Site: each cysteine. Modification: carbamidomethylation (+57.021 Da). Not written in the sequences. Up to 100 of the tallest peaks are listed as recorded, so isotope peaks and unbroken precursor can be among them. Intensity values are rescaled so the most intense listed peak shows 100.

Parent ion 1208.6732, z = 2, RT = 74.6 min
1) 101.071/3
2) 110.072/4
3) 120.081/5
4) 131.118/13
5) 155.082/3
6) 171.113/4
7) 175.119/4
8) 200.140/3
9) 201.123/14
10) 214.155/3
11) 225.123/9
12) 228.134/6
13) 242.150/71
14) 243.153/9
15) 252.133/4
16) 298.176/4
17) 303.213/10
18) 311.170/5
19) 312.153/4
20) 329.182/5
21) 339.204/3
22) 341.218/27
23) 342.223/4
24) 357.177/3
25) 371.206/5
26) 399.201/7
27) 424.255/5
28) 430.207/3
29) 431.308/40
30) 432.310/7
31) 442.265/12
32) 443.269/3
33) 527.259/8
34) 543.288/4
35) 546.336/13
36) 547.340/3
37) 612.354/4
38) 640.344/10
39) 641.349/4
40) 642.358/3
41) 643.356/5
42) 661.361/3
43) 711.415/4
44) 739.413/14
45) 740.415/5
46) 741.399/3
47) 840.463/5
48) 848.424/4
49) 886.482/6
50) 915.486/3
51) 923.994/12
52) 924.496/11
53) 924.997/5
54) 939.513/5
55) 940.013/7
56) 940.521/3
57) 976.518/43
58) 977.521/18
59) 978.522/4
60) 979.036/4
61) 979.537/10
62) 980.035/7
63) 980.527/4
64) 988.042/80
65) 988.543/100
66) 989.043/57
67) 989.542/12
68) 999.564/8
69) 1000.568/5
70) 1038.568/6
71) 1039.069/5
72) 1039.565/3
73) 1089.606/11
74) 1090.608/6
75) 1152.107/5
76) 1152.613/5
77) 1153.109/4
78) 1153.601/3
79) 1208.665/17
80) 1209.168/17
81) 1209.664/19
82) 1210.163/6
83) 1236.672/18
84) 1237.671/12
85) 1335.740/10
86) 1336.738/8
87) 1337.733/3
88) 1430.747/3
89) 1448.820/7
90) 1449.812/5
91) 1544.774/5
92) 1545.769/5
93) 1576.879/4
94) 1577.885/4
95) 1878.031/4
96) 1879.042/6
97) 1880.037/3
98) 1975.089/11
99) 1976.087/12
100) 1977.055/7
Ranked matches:
#1 IQVTPPGFQLVFLPFADDKRK (very strong, 99%)
Modifications: none
Precursor mass error: +0.2 ppm
Intensity explained: 84%
Protein match: X-ray repair cross-complementing protein 6 (XRCC6, P12956)
Location: 425-445
Species: Homo sapiens
Matched peaks:
- 988.543: y17++ 13C
- 988.042: y17++
- 242.150: b2
- 989.043: y17++ 13C2
- 976.518: y8
- 431.308: y3
- 341.218: b3
- 1209.664: prec++ 13C2
- 977.521: y8 13C
- 1236.672: y10
- 1208.665: prec++
- 1209.168: prec++ 13C
- 201.123: internal VT
- 546.336: y4
- 1237.671: y10 13C
- 442.265: b4
- 989.542: y17++ 13C3
- 1976.087: y17 13C
- 1089.606: y9
- 1975.089: y17
- 303.213: y2
- 640.344: internal PPGFQL
- 1335.740: y11
- 979.537: y17-NH3++
- 225.123: b2-NH3
- 243.153: b2 13C
- 527.259: internal PPGFQ
- 1336.738: y11 13C
- 980.035: y17-NH3++ 13C
- 432.310: y3 13C
- 1448.820: y12
- 940.013: y16++ 13C
- 399.201: internal PPGF
- 1090.608: y9 13C
- 228.134: internal QV
- 1038.568: y18++
- 1210.163: prec++ 13C3
- 1879.042: y16 13C
- 1039.069: y18++ 13C
- 939.513: y16++
- 840.463: b8
- 120.081: immonium F
- 311.170: internal QVT-H2O
- 424.255: b4-H2O
- 643.356: y5-H2O
- 1449.812: y12 13C
- 329.182: internal QVT
- 978.522: y8 13C2
- 1576.879: y13
- 342.223: b3 13C
- 979.036: y17-H2O++
- 1878.031: y16
- 298.176: internal VTP
- 252.133: internal PPG
- 1577.885: y13 13C
- 543.288: internal PGFQL
- 641.349: internal PPGFQL 13C
- 101.071: immonium Q
- 430.207: internal PGFQ
- 1039.565: y18++ 13C2
- 1880.037: y16 13C2
- 443.269: b4 13C
- 547.340: y4 13C
- 200.140: internal QV-CO
- 642.358: internal PGFQLV
- 940.521: y16++ 13C2
- 155.082: internal PG
- 661.361: y5
- 214.155: a2
- 1337.733: y11 13C2

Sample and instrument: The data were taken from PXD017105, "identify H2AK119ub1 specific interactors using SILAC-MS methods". Origin (species): Homo sapiens. Recorded for this sample: strain: HEK293T; material: nuclear extract pull-down; extract: mononucleosome pull-down, in-gel digest; bait: H2AK119ub1 mononucleosome and unmodified H2A mononucleosome mixed. The proteins underwent trypsin digestion. The peptide ions were fragmented by HCD; the mass spectrometer was Q Exactive.